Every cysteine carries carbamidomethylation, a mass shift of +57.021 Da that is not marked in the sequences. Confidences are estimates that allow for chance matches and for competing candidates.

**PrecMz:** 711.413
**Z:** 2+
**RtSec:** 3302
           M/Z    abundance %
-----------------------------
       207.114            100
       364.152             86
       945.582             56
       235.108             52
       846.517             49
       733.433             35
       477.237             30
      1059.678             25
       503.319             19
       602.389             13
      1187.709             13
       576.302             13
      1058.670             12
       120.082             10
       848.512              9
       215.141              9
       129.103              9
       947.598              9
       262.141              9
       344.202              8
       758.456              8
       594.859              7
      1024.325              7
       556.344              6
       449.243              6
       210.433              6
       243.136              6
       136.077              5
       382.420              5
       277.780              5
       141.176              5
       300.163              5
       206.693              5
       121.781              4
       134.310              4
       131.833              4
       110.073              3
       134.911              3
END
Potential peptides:
* SFEIVIMVLKDK | very strong
Mods: none | Formula: C66H112N14O18S | Theoretical neutral mass: 1420.8000 Da | Explained intensity: 81% | Backbone bonds with an ion: 8 of 11 | Protein match: Galectin-8 (LGALS8, O00214) | Location: 102-113 | Precursor neutral mass: 1420.811 Da | Order not fixed by the main ion series: S1-F2, L9-K10, D11-K12
Peaks accounted for: Imm-F = 120.082 | y1-18 = 129.103 | a2 = 207.114 | int. EI-28 = 215.141 | b2 = 235.108 | int. EI = 243.136 | y2 = 262.141 | int. VIM = 344.202 | b3 = 364.152 | a4 = 449.243 | b4 = 477.237 | y4 = 503.319 | b5 = 576.302 | y5 = 602.389 | y6 = 733.433 | y7 = 846.517 | y8 = 945.582 | y9 = 1058.670 | y10 = 1187.709

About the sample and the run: Organism(s): Homo sapiens. Peptides were generated by digestion with trypsin. For these spectra the fragmentation method was HCD.